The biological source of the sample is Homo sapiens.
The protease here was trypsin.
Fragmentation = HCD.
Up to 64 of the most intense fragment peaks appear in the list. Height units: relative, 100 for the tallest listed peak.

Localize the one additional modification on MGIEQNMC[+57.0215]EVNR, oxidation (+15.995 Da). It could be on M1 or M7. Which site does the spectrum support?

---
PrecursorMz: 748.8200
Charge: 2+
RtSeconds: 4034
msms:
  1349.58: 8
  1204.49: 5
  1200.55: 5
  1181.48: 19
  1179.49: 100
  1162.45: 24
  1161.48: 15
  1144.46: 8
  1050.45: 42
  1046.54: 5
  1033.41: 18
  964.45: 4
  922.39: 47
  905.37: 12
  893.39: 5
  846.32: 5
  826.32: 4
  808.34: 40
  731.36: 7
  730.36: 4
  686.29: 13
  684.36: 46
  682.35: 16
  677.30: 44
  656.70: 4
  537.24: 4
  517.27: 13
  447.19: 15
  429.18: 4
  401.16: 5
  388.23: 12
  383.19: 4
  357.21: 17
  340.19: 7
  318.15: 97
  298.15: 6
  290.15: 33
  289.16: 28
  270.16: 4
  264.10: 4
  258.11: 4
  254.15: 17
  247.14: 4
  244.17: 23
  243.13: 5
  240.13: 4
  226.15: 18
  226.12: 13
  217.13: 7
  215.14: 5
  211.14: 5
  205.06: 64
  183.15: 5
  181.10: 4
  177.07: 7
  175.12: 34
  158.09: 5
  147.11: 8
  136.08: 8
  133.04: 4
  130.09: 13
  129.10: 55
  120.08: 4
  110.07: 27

Assigned site M1: M[+15.9949]GIEQNMC[+57.0215]EVNR. b2 at 205.06, b3 at 318.15 and y9 at 1179.49 can be matched with the modification on M1, but not with it on M7.

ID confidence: 99%
Peak identities: y1 = 175.12 | y2 = 289.16 | y3 = 388.23 | y4 = 517.27 | y5 = 677.30 | y6 = 808.34 | y7 = 922.39 | y8 = 1050.45 | y9 = 1179.49 | b2 = 205.06 | b3 = 318.15 | b4 = 447.19 | y1-NH3 = 158.09 | y8-NH3 = 1033.41 | y9-H2O = 1161.48 | y9-NH3 = 1162.45 | b3-CH4SO = 254.15 | b4-CH4SO = 383.19 | b4-H2O = 429.18 | a2 = 177.07 | a3 = 290.15 | internal IE-CO = 215.14 | internal IE = 243.13 | internal EQ = 258.11 | C(cam) immonium = 133.04